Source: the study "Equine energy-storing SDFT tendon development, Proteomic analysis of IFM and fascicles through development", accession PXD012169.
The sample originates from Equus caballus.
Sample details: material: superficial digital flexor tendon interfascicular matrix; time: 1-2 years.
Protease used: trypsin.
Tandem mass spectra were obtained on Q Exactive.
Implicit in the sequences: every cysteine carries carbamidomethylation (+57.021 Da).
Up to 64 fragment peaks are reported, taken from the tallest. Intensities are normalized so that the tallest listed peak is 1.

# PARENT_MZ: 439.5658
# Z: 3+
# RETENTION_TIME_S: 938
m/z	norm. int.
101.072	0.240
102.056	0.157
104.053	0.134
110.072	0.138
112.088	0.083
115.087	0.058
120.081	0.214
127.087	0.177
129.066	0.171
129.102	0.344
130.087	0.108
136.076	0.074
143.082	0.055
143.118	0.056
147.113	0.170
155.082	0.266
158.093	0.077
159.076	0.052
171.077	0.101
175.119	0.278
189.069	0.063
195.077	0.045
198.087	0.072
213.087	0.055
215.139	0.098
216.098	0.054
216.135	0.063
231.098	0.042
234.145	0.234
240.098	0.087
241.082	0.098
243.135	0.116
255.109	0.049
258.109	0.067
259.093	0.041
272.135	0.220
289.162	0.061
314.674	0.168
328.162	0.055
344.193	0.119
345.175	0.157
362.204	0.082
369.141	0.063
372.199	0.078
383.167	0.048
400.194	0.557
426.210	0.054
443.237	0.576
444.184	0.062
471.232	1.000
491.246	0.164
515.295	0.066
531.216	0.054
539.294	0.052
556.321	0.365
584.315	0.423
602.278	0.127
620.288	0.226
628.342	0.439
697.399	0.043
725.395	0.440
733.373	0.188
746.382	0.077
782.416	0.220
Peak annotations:
* 101.072 = imm. Q
* 102.056 = imm. E
* 112.088 = imm. R-NH3
* 129.102 = y1-H2O
* 130.087 = y1-NH3
* 147.113 = y1
* 216.135 = y2-H2O
* 234.145 = y2
* 255.109 = b2-NH3
* 272.135 = b2
* 344.193 = y3-H2O
* 345.175 = y3-NH3
* 362.204 = y3
* 372.199 = a3
* 383.167 = b3-NH3
* 400.194 = b3
* 443.237 = a4
* 471.232 = b4
* 491.246 = y4
* 556.321 = a5
* 584.315 = b5
* 602.278 = y5-H2O
* 620.288 = y5
* 697.399 = b6
* 733.373 = y6
Call: RDQALLEEQSK (secure)
Elemental formula: C54H93N17O21
Theoretical neutral mass: 1315.6732 Da
Cleavages seen: 9 of 10
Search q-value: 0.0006
Protein match: F-actin cross-linking protein (ACTN4, A0A3Q2GVL2)
Organism: Equus caballus
Precursor neutral mass: 1315.676 Da